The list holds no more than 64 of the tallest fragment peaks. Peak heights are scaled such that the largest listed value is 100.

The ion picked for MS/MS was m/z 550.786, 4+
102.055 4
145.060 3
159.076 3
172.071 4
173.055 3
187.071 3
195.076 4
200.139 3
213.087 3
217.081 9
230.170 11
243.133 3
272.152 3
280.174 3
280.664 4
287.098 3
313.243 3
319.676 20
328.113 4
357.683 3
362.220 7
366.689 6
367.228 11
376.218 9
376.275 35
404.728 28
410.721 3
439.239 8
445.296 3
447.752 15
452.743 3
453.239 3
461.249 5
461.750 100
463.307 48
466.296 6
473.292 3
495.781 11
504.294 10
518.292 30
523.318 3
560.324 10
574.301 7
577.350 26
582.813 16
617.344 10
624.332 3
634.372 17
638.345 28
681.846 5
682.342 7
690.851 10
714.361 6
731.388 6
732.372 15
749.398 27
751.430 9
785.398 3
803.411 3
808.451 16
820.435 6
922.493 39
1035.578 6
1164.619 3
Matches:
1. (+229.16)-HVGDLGNIETDAN(+0.98)GNSK(+229.16) (secure)
Modifications: a TMT 6/10/11-plex tag on the N-terminus, deamidation on N13 and a TMT 6/10/11-plex tag on K17; Molecular formula: C86[13C]8H152N24[15N]2O34; Calculated monoisotopic mass: 2199.1173 Da; Share of listed intensity explained: 88%; Cleavages seen: 15 of 16; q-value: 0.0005; Species: Chaetomium thermophilum; Observed mass: 2199.115 Da
Assignments: y1 at 376.275 | y2 at 463.307 | y3 at 577.350 | y4 at 634.372 | y5 at 749.398 | y6 at 820.435 | y6 2+ at 410.721 | b1 at 367.228 | b2 at 466.296 | b3 at 523.318 | b4 at 638.345 | b4 2+ at 319.676 | b5 at 751.430 | b5 2+ at 376.218 | b6 at 808.451 | b6 2+ at 404.728 | b7 at 922.493 | b7 2+ at 461.750 | b8 at 1035.578 | b8 2+ at 518.292 | b9 at 1164.619 | b9 2+ at 582.813 | b11 2+ at 690.851 | y2-H2O at 445.296 | y3-NH3 at 560.324 | y3-H2O 2+ at 280.174 | y3-NH3 2+ at 280.664 | y4-NH3 at 617.344 | y5-H2O at 731.388 | y5-NH3 at 732.372 | y5-NH3 2+ at 366.689 | y6-NH3 at 803.411 | b7-H2O 2+ at 452.743 | b7-NH3 2+ at 453.239 | b9-NH3 2+ at 574.301 | b10-H2O 2+ at 624.332 | b11-H2O 2+ at 681.846 | b11-NH3 2+ at 682.342 | int GD-CO at 145.060 | int DA-CO at 159.076 | int GN at 172.071 | int GD at 173.055 | int DA at 187.071 | int TD at 217.081 | int IE at 243.133 | int N(+0.98)GN at 287.098 | E immonium at 102.055 | whole tag at 230.170

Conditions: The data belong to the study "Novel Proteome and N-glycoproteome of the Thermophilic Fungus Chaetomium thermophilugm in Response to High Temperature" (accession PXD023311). The sample under study is from Thermochaetoides thermophila. Sample details: strain: CGMCC 3.17990; material: mycelium; medium: CCM medium; time: 3 days growth; temperature: 30, 50 and 55 °C mixed in one TMT set; fraction: 4. Protease for the digest: trypsin. Peptides were fragmented with HCD and the spectra were recorded on Q Exactive Plus.